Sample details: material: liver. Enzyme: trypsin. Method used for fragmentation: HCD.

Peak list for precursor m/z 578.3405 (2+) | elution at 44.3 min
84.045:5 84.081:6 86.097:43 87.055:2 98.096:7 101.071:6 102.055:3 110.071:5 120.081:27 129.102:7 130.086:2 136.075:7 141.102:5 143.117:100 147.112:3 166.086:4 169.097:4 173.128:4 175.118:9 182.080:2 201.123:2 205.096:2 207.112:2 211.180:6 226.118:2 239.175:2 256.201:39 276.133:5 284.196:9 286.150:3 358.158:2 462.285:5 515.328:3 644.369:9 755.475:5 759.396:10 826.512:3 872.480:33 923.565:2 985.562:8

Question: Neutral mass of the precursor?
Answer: 1154.666 Da; that is (m/z − 1.00728) times 2.

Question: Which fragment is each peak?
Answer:
  84.045 immonium E-18
  86.097 immonium L/I
  101.071 immonium Q
  102.055 immonium E
  143.117 a1
  175.118 y1
  256.201 a2
  284.196 b2
  286.150 y2-17
  358.158 internal LDE
  515.328 y4
  644.369 y5
  759.396 y6
  872.480 y7
  985.562 y8

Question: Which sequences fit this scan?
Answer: [+57.0215]-IILDELVQR (0.90)

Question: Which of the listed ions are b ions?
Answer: b2.

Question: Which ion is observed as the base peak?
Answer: m/z 143.117: a1, the first residue (I), charge 1+, minus CO.